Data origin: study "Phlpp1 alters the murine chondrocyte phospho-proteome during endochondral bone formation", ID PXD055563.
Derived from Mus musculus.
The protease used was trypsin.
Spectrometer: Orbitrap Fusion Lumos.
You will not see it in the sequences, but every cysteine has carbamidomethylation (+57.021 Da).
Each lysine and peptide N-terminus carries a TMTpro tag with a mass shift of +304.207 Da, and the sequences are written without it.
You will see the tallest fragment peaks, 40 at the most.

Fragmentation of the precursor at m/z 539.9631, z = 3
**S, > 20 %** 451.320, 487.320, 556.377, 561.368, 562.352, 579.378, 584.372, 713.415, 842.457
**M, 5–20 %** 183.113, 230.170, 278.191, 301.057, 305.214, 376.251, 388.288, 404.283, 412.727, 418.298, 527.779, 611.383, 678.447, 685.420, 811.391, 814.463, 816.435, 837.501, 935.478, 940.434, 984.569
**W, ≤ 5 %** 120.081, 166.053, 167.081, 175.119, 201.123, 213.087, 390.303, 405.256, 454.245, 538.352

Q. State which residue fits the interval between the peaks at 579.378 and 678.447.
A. Observed difference: 99.069. Matching residue: valine (V). Residue mass: 99.068.

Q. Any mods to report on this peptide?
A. Yes, specifically phosphorylation on S2.

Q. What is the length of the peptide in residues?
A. Residue count: 8.

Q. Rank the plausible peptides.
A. LS[+79.9663]PEEVQK, confident, 99%

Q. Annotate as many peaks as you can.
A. 305.214 (tag ion), 390.303 (a1), 418.298 (b1), 451.320 (y1), 487.320 (b2-H3PO4), 561.368 (y2-H2O), 562.352 (y2-NH3), 579.378 (y2), 584.372 (b3-H3PO4), 678.447 (y3), 713.415 (b4-H3PO4), 811.391 (b4), 842.457 (b5-H3PO4), 940.434 (b5)

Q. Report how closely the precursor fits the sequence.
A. Expected m/z 539.9630; deviation +0.2 ppm.

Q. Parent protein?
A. Mitochondrial import inner membrane translocase subunit TIM16 (Pam16, Q9CQV1), residues 68 to 75 (not unique: other genes encoding it, 1).

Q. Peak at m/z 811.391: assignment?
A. The peak at m/z 811.391 is b4: the first 4 residues (LSPE), charge 1+.